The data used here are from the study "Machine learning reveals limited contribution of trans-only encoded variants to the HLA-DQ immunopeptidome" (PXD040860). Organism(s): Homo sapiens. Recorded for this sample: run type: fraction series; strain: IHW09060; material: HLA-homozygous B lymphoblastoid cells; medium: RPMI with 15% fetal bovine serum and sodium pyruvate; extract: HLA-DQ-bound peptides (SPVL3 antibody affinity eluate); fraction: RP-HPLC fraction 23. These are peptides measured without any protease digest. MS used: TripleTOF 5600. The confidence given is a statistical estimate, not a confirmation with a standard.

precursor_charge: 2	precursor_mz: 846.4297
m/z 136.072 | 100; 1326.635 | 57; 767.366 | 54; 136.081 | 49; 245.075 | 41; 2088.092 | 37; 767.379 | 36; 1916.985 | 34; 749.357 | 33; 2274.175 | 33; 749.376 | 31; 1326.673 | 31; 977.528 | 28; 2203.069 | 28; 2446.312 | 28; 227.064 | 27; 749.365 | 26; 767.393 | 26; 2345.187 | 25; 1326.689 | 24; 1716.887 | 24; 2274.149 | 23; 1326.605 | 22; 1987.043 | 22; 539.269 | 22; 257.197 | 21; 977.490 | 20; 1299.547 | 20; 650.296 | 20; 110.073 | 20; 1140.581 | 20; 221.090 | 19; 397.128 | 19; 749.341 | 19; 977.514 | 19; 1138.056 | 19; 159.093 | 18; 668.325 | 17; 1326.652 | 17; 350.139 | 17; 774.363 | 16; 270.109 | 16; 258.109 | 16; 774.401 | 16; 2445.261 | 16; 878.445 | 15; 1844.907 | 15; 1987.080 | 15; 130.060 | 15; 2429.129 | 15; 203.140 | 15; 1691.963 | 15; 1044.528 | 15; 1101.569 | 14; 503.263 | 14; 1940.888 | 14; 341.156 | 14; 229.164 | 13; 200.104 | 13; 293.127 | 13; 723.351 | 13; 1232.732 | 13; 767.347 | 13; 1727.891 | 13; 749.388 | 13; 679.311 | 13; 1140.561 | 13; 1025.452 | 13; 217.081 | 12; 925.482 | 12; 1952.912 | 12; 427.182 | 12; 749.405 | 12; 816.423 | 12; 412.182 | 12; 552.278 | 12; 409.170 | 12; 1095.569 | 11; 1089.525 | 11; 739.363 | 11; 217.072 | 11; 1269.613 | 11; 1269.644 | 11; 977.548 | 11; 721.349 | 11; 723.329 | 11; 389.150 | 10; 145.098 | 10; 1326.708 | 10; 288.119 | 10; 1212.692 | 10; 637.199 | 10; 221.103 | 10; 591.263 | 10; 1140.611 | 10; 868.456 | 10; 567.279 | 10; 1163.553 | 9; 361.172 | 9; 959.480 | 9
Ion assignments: y2 (203.140); y5 (552.278); y8 (925.482); b7 (668.325); b8 (767.366); b10 (977.514); b11 (1140.561); b12 (1269.613); b13 (1326.635); b5-H2O (412.182); b7-H2O (650.296); b8-H2O (749.357); b10-H2O (959.480); Imm-H (110.073)
Match: GDGVTHTVPIYEGYAL (0.90)
PTMs: none | Molecular formula: C77H114N18O25 | Calculated mass: 1690.8203 Da | Matched intensity: 16% | Bonds covered: 7 of 15 | Measured neutral mass: 1690.845 Da